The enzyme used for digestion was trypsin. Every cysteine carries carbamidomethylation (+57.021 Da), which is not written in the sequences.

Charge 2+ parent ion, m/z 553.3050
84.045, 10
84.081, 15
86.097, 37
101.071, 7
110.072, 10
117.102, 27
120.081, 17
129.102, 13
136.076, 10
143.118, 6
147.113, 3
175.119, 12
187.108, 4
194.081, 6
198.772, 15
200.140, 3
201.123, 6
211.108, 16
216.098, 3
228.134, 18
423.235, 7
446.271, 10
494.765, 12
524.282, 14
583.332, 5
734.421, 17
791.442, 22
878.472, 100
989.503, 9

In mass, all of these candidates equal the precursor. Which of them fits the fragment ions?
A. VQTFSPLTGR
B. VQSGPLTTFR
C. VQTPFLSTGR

VQSGPLTTFR, candidate B. Matching b and y ions: 4 for A, 7 for B and 3 for C.

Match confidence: high, 99%
Fragment assignments: 175.119: y1+ +R, 423.235: y3+ +TF, 524.282: y4+ +T, 734.421: y6+ +PL, 791.442: y7+ +G, 878.472: y8+ +S, 228.134: b2+ +VQ, 989.503: y9-NH3+, 494.765: y9-H2O++, 211.108: b2-NH3+, 200.140: a2+, 216.098: int. QS, 84.045: Q-NH3 immonium, 86.097: L/I immonium, 101.071: Q immonium, 120.081: F immonium